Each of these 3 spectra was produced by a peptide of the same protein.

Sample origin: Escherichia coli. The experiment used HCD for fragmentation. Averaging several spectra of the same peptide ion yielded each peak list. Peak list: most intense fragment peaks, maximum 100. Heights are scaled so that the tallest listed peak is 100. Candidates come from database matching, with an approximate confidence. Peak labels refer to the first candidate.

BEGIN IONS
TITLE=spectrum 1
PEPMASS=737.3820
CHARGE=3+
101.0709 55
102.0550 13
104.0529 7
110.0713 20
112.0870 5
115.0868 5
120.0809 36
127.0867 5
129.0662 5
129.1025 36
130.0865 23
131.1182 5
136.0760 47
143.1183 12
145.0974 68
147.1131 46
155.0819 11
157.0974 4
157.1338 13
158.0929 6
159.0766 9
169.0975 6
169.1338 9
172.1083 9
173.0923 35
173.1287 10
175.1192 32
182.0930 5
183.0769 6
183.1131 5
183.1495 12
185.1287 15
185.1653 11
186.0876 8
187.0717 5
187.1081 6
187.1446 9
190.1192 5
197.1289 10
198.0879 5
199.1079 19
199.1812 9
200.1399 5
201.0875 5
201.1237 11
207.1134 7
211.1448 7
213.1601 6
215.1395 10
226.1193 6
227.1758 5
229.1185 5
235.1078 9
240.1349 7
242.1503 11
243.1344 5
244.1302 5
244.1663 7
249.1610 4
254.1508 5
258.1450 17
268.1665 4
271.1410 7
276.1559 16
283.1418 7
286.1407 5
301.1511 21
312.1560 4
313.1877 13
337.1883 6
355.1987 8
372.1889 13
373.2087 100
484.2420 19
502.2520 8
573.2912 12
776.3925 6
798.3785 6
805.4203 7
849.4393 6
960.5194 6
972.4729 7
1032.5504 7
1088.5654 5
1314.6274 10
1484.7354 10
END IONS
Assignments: 147.1131 is y1, 276.1559 is y2, 373.2087 is y3, 187.1081 is y3²⁺, 502.2520 is y4, 573.2912 is y5, 849.4393 is y7, 1314.6274 is y12, 1484.7354 is y14, 173.0923 is b2, 301.1511 is b3, 372.1889 is b4, 129.1025 is y1-H2O, 130.0865 is y1-NH3, 258.1450 is y2-H2O, 355.1987 is y3-H2O, 484.2420 is y4-H2O, 798.3785 is y15-NH3²⁺, 155.0819 is b2-H2O, 283.1418 is b3-H2O, 145.0974 is a2, 157.1338 is int(AL-CO), 158.0929 is int(QG-CO), 183.0769 is int(AE-H2O), 185.1287 is int(AL), 186.0876 is int(QG), 187.1446 is int(TL-CO), 197.1289 is int(TL-H2O), 199.1812 is int(LL-CO), 201.0875 is int(AE), 207.1134 is int(YA-CO), 215.1395 is int(TL), 227.1758 is int(LL), 235.1078 is int(YA), 242.1503 is int(LQ), 271.1410 is int(AQA), 313.1877 is int(QAL), 101.0709 is imm(Q), 102.0550 is imm(E), 136.0760 is imm(Y)
Proposed peptide: TAQALLQGLGGLDTLYAEPEK with a sodium ion in place of a proton (+21.982 Da); the site is not settled, 99%

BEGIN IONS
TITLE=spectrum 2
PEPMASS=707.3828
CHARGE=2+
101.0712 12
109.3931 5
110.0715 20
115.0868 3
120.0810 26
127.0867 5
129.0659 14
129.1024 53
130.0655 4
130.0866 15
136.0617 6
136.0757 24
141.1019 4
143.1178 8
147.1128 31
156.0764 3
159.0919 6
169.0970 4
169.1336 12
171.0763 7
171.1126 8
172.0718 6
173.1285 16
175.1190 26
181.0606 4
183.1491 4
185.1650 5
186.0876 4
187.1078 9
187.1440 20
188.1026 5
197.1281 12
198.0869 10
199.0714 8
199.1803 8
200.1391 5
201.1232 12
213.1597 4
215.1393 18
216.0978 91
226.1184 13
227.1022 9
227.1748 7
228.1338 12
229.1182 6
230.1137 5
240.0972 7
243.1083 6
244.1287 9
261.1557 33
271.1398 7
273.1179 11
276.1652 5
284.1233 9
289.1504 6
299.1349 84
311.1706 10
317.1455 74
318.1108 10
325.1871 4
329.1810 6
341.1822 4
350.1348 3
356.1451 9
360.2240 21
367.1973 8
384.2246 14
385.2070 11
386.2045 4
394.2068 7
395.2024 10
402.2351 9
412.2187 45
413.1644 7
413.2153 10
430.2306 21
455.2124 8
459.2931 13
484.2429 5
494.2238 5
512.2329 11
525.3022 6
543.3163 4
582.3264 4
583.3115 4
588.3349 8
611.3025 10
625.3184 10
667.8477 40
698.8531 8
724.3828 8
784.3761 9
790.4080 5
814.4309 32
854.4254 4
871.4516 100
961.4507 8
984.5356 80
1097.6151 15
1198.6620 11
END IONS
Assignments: 147.1128 is y1, 261.1557 is y2, 360.2240 is y3, 459.2931 is y4, 588.3349 is y5, 814.4309 is y7, 871.4516 is y8, 984.5356 is y9, 1097.6151 is y10, 1198.6620 is y11, 216.0978 is b2, 317.1455 is b3, 430.2306 is b4, 543.3163 is b5, 129.1024 is y1-H2O, 130.0866 is y1-NH3, 244.1287 is y2-NH3, 854.4254 is y8-NH3, 198.0869 is b2-H2O, 199.0714 is b2-NH3, 299.1349 is b3-H2O, 412.2187 is b4-H2O, 525.3022 is b5-H2O, 582.3264 is b6-H2O, 583.3115 is b6-NH3, 188.1026 is a2, 289.1504 is a3, 402.2351 is a4, 143.1178 is int(LG-CO), 171.1126 is int(LG), 187.1440 is int(TI-CO), 197.1281 is int(TI-H2O), 199.1803 is int(IL-CO), 201.1232 is int(EV-CO), 215.1393 is int(TI), 227.1022 is int(PE), 227.1748 is int(IL), 229.1182 is int(EV), 284.1233 is int(GPE), 311.1706 is int(NTI-H2O), 329.1810 is int(NTI), 356.1451 is int(PEE), 413.1644 is int(GPEE), 455.2124 is int(PEEV), 413.2153 is b4-H2O 13C
Proposed peptide: TNTILGPEEVVNK, 99%

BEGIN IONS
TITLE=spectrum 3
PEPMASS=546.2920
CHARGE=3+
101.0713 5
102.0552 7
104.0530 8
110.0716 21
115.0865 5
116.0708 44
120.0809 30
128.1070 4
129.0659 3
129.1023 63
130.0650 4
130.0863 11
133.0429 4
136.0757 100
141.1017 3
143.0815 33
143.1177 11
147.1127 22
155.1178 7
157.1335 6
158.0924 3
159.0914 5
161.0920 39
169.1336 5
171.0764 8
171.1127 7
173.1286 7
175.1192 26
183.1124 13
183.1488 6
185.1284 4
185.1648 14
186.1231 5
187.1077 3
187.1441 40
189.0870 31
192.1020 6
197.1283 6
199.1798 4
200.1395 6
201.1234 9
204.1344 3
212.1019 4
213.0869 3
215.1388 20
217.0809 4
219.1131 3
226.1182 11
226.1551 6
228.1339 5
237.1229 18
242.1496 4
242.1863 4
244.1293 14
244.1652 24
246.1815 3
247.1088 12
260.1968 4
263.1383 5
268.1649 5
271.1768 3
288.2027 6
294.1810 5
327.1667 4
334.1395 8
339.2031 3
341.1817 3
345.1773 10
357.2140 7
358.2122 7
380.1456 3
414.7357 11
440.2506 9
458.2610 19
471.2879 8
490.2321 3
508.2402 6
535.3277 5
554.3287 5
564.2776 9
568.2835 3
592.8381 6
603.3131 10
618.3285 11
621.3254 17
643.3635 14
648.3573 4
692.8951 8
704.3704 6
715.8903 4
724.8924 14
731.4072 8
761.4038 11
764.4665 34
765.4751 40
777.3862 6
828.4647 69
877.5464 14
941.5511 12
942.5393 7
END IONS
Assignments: 147.1127 is y1, 244.1652 is y2, 358.2122 is y3, 471.2879 is y4, 618.3285 is y5, 731.4072 is y6, 828.4647 is y7, 414.7357 is y7²⁺, 941.5511 is y8, 535.3277 is y9²⁺, 592.8381 is y10²⁺, 643.3635 is y11²⁺, 724.8924 is y12²⁺, 189.0870 is b2, 129.1023 is y1-H2O, 130.0863 is y1-NH3, 226.1551 is y2-H2O, 341.1817 is y3-NH3, 554.3287 is y5-CH4SO, 764.4665 is y7-CH4SO, 877.5464 is y8-CH4SO, 692.8951 is y12-CH4SO²⁺, 715.8903 is y12-H2O²⁺, 171.0764 is b2-H2O, 334.1395 is b3-H2O, 161.0920 is a2, 327.1667 is int(TDK-H2O), 345.1773 is int(TDK), 357.2140 is int(DKL), 380.1456 is int(YTD), 458.2610 is int(TDKL), 508.2402 is int(YTDK), 104.0530 is imm(M), 136.0757 is imm(Y), 942.5393 is y8 13C
Proposed peptide: STYTDKLPLM[Oxidation]INPK, 99%

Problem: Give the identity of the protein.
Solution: DNA polymerase I (polA, P00582).

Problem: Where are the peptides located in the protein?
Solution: TNTILGPEEVVNK (156-168), TAQALLQGLGGLDTLYAEPEK (200-220), STYTDKLPLMINPK (638-651).

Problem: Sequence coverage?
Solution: The protein has 928 residues and they cover 48 of them (5%).